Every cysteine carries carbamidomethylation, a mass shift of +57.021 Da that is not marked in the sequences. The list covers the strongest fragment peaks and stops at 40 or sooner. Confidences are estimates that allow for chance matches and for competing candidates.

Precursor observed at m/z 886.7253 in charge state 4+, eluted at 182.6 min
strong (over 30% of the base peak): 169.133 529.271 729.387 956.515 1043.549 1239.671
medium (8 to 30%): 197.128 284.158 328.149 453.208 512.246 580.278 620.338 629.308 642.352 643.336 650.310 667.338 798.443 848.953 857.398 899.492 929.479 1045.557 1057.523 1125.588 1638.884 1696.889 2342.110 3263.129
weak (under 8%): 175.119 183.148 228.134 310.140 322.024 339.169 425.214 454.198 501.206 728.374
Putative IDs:
1) ELNNPVPTEPLLFIKPGSCVVPVSGGLSLPQER: 90%
Modified residues: only the fixed ones; Calculated monoisotopic mass: 3542.8807 Da; Error: -2.4 ppm; Intensity explained: 74%; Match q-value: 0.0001; From protein: Fumarylacetoacetase-like C-terminal domain-containing protein (PA0318, Q9I6H3); Protein's organism: Pseudomonas aeruginosa
Annotation:
int(PV-CO): 169.133
y1: 175.119
int(PV): 197.128
int(LN): 228.134
int(PVS): 284.158
int(PTE-H2O): 310.140
int(PTE): 328.149
b3-H2O: 339.169
int(NNPV): 425.214
b4-H2O: 453.208
b4-NH3: 454.198
y4-NH3: 512.246
y4: 529.271
y12++: 620.338
y5: 642.352
b6-NH3: 650.310
b6: 667.338
y6: 729.387
y8: 899.492
y9: 956.515
y10: 1043.549
y11-NH3: 1125.588
y12: 1239.671

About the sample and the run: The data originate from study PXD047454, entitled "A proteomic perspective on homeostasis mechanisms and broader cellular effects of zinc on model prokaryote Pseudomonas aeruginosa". In terms of species, the sample is from Pseudomonas aeruginosa PAO1. Recorded for this sample: material: cells; medium: M9 minimal medium; time: 16 h (mid-log phase). The peptides come from proteins digested with trypsin. Spectrometer: Q Exactive.